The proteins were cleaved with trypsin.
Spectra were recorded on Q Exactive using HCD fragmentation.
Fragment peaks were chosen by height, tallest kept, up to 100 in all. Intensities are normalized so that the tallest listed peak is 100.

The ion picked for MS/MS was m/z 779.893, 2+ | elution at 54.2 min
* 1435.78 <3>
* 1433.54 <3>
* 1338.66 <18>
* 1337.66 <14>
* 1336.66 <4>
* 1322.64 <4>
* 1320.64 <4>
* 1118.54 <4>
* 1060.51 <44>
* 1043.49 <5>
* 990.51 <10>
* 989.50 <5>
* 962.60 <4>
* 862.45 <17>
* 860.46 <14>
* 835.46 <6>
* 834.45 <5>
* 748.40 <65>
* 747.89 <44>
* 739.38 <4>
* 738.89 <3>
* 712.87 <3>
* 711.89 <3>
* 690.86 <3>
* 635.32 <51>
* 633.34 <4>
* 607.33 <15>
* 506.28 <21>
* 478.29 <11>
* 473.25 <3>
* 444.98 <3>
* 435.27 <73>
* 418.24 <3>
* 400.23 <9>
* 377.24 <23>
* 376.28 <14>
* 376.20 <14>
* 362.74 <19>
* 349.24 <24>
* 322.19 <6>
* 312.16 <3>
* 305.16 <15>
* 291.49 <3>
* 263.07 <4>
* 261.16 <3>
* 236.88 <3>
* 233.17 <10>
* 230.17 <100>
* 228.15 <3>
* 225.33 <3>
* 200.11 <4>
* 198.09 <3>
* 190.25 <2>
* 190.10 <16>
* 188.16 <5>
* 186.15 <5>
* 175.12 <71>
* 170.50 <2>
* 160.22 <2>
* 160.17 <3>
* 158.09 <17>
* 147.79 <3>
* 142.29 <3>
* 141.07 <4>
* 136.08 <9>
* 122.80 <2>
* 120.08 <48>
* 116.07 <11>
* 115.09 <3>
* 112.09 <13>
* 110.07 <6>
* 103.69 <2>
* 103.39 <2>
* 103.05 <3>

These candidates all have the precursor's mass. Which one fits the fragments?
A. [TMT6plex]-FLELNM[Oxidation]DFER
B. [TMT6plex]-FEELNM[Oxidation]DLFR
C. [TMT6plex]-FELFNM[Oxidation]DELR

Answer: B

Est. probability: 99%
Assigned peaks: 175.12: y1, 322.19: y2, 435.27: y3, 377.24: b1, 506.28: b2, 635.32: b3, 862.45: b5, 158.09: y1-NH3, 305.16: y2-NH3, 418.24: y3-NH3, 633.34: y5-CH4SO, 860.46: y7-CH4SO, 989.50: y8-CH4SO, 1118.54: y9-CH4SO, 1060.51: b7-CH4SO, 349.24: a1, 478.29: a2, 607.33: a3, 834.45: a5, 747.89: prec-CH4SO^2, 233.17: int LF-CO, 261.16: int LF, 263.07: int M[Oxidation]D, 112.09: Imm-R-NH3, 120.08: Imm-F, 230.17: whole tag, 748.40: prec-CH4SO^2 M+1